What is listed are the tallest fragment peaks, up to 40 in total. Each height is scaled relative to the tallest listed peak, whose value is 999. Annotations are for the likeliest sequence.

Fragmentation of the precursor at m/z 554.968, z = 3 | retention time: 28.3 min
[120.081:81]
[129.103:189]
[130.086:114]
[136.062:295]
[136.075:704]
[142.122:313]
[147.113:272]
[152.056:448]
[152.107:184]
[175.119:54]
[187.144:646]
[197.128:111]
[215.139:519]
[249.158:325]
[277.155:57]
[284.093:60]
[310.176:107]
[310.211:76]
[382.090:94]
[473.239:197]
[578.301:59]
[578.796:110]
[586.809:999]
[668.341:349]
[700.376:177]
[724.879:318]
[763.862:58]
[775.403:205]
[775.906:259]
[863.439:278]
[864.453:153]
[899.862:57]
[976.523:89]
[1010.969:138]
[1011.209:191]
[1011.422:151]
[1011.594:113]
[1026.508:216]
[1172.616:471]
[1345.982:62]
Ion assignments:
147.11	y1 +K
310.18	y2 +Y
473.24	y3 +Y
1172.62	y9
586.81	y9(2+)
668.34	y10(2+) +Y
724.88	y11(2+) +L
775.40	y12(2+) +T
215.14	b2 +LT
129.10	y1-H2O
130.09	y1-NH3
578.30	y9-NH3(2+)
197.13	b2-H2O
310.21	b3-H2O
187.14	a2
249.16	internal-LY-CO
277.16	internal-LY
700.38	internal-PALRFD
120.08	immonium F
136.08	immonium Y
775.91	y12(2+)+i
First choice: LTLYPALRFDYYK
Assignment confidence: very high
Monoisotopic mass: 1661.8817 Da | Matched intensity: 67% | Bond coverage: 7 of 12 | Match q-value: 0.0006

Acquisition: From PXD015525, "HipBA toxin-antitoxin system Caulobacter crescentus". Sample: Caulobacter vibrioides NA1000. Sample conditions: strain: NA1000; material: cells; genotype: wild type; time: exponential phase; medium: PYE; extract: SCX fraction, IMAC phosphopeptide enrichment. The digesting enzyme was trypsin. Measured on Q Exactive (HCD).